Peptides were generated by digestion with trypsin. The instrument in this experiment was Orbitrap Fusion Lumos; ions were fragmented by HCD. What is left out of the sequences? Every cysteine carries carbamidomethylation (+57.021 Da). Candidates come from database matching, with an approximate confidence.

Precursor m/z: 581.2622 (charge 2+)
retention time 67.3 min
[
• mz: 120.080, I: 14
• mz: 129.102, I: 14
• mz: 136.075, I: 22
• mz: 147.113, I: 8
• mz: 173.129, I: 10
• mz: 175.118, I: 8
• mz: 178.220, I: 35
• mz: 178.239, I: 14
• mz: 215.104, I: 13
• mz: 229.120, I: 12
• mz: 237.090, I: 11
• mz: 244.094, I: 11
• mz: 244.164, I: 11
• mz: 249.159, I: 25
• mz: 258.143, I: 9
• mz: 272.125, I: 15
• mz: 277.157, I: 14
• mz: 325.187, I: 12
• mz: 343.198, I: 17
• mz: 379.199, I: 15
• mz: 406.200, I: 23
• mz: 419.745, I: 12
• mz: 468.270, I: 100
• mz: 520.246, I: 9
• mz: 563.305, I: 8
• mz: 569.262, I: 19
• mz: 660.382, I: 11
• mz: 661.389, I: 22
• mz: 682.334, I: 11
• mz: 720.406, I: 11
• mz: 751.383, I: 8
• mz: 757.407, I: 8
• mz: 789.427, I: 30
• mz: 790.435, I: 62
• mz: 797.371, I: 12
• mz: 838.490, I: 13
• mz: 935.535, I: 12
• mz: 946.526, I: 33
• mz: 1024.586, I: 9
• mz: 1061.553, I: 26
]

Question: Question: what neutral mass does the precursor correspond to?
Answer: 1160.510 Da, the result of (m/z minus 1.00728) times 2.

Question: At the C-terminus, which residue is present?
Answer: The residue is serine (S).

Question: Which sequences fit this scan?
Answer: YIEYLDQMS
Confidence: very strong

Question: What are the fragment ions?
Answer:
237.090	y(2)+
277.157	b(2)+
406.200	b(3)+
569.262	b(4)+
682.334	b(5)+
797.371	b(6)+
249.159	a(2)+
136.075	immonium Y

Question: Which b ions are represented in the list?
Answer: b2, b3, b4, b5 and b6.

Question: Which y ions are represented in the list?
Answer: y2.

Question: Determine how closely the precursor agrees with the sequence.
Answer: Calculated m/z: 581.2603; error: +3.3 ppm.